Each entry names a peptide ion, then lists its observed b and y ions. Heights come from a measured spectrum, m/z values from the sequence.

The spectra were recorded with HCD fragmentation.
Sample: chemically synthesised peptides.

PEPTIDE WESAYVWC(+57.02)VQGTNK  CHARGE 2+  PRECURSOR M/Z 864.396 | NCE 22
147.113;18 y1
261.156;57 y2
316.129;403 b2
362.203;16 y3
403.161;100 b3
419.225;205 y4
474.198;78 b4
547.283;157 y5
637.262;136 b5
646.352;110 y6
706.835;23 y12^2+
736.330;227 b6
771.356;21 y13^2+
806.383;394 y7
922.409;62 b7
992.462;1000 y8
1091.530;557 y9
1181.508;50 b9
1254.594;405 y10
1309.567;72 b10
1325.631;146 y11
1412.663;568 y12
1541.705;70 y13

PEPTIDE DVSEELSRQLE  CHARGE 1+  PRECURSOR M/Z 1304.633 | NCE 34
148.060;43 y1
215.103;54 b2
302.135;57 b3
389.203;44 y3
431.177;92 b4
545.304;112 y4
560.220;307 b5
632.336;118 y5
673.304;167 b6
745.420;432 y6
760.336;81 b7
874.463;385 y7
916.437;388 b8
1003.505;46 y8
1044.496;131 b9
1090.537;80 y9
1157.580;234 b10
1189.606;1000 y10

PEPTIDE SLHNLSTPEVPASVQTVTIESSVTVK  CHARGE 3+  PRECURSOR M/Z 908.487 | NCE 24
147.113;89 y1
347.229;181 y3
490.246;91 b9^2+
533.329;186 y5
539.780;133 b10^2+
565.309;174 b5
620.361;227 y6
667.341;120 b13^2+
749.404;543 y7
753.389;356 b7
823.454;424 y16^2+
862.488;333 y8
880.963;121 b17^2+
963.536;912 y9
979.484;249 b9
1062.604;290 y10
1078.553;1000 b10
1163.652;449 y11
1175.605;90 b11
1246.643;114 b12
1291.710;277 y12
1333.675;75 b13
1432.743;106 b14
1477.811;69 y14
1645.901;80 y16

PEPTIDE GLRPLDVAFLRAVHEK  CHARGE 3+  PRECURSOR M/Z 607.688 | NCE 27
147.113;433 y1
171.113;218 b2
276.155;230 y2
327.214;72 b3
411.745;68 b8^2+
413.214;95 y3
485.279;42 b9^2+
512.283;47 y4
583.320;42 y5
585.343;484 y10^2+
619.872;65 b11^2+
652.378;388 b6
655.391;55 b12^2+
704.925;419 b13^2+
747.925;161 y13^2+
751.446;69 b7
773.454;1000 b14^2+
822.483;56 b8
837.976;665 b15^2+
852.505;30 y7
969.552;44 b9

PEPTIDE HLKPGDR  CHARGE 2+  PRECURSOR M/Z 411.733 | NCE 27
175.119;417 y1
251.150;871 b2
444.220;711 y4
572.315;1000 y5
685.399;471 y6

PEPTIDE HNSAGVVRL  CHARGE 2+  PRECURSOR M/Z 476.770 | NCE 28
132.102;11 y1
234.104;13 b5^2+
252.109;624 b2
283.638;5 b6^2+
288.203;23 y2
339.141;52 b3
387.271;30 y3
410.178;22 b4
411.222;87 b8^2+
467.200;17 b5
486.340;19 y4
543.361;151 y5
566.268;46 b6
614.398;193 y6
665.337;22 b7
701.430;823 y7
815.473;1000 y8

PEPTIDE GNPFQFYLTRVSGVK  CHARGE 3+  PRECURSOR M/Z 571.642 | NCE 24
147.113;16 y1
172.072;155 b2
269.124;15 b3
303.203;4 y3
373.730;9 y7^2+
416.193;15 b4
430.272;24 y8^2+
511.803;58 y9^2+
585.338;192 y10^2+
649.367;262 y11^2+
662.346;4 b11^2+
722.901;183 y12^2+
771.427;1000 y13^2+
1022.599;5 y9
1169.668;4 y10

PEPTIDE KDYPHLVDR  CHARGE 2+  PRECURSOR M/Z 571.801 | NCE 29
175.119;319 y1
244.129;135 b2
290.146;49 y2
320.182;313 y5^2+
368.709;247 y6^2+
389.214;84 y3
407.193;263 b3
450.240;204 y7^2+
502.298;130 y4
507.754;119 y8^2+
639.357;196 y5
641.304;22 b5
736.410;1000 y6
899.473;301 y7
968.484;131 b8
1014.500;336 y8

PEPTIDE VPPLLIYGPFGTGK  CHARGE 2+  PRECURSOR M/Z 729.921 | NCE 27
147.113;5 y1
197.128;198 b2
204.134;15 y2
294.181;23 b3
305.182;8 y3
362.203;14 y4
407.265;41 b4
509.272;2 y5
520.349;71 b5
583.334;1 y11^2+
606.325;33 y6
631.861;75 y12^2+
633.433;60 b6
663.346;111 y7
680.387;1000 y13^2+
796.497;30 b7
826.409;123 y8
853.518;10 b8
939.493;95 y9
950.571;1 b9
1052.578;59 y10
1097.639;2 b10
1154.661;1 b11
1165.662;19 y11
1255.708;2 b12
1262.714;293 y12
1359.767;4 y13

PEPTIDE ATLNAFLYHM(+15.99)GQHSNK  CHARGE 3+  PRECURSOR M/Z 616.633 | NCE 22
147.113;19 y1
173.092;330 b2
286.176;27 b3
348.188;26 y3
400.219;80 b4
471.256;70 b5
477.714;19 y8^2+
615.788;170 y10^2+
618.325;21 b6
689.322;399 y11^2+
724.841;383 y12^2+
781.862;922 y13^2+
838.404;1000 y14^2+
888.928;72 y15^2+

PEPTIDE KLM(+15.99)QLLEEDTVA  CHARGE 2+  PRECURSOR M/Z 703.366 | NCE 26
189.123;339 y2
242.186;41 b2
290.171;25 y3
372.228;46 b6^2+
389.222;88 b3
405.198;14 y4
436.749;74 b7^2+
501.270;157 b8^2+
517.280;69 b4
534.241;15 y5
558.784;169 b9^2+
609.308;1000 b10^2+
630.364;338 b5
658.842;58 b11^2+
743.448;614 b6
872.491;675 b7
1001.534;284 b8
1116.561;408 b9
1217.608;987 b10

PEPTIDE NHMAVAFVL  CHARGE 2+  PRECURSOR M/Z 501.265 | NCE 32
132.102;244 y1
231.170;163 y2
252.109;194 b2
277.131;4 b5^2+
312.650;16 b6^2+
383.150;209 b3
454.187;279 b4
553.255;333 b5
624.292;1000 b6
771.361;509 b7
870.429;47 b8

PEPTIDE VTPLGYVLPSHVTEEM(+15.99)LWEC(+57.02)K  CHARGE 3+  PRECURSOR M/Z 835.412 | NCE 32
147.113;191 y1
201.123;568 b2
298.176;79 b3
307.143;952 y2
436.186;373 y3
468.282;51 b5
622.265;409 y4
631.345;74 b6
735.349;177 y5
739.326;189 y11^2+
782.842;66 y12^2+
831.369;1000 y13^2+
882.385;121 y6
887.911;428 y14^2+
937.445;234 y15^2+
1011.427;111 y7
1018.976;107 y16^2+
1047.487;707 y17^2+
1104.029;231 y18^2+
1140.470;133 y8
1152.556;195 y19^2+
1241.518;523 y9
1340.586;243 y10
1477.645;55 y11
1564.677;36 y12
1661.730;364 y13
1774.814;48 y14

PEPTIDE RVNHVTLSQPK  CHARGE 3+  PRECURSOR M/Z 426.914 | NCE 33
147.113;77 y1
244.166;550 y2
254.143;369 b4^2+
256.177;14 b2
303.677;92 b5^2+
354.201;191 b6^2+
370.220;455 b3
372.224;26 y3
410.743;38 b7^2+
454.259;46 b8^2+
455.261;10 y8^2+
459.256;141 y4
507.279;1000 b4
512.283;7 y9^2+
518.288;10 b9^2+
572.340;130 y5
606.347;57 b5
673.388;427 y6
707.395;28 b6
772.456;45 y7
820.479;11 b7
907.511;27 b8
1035.569;5 b9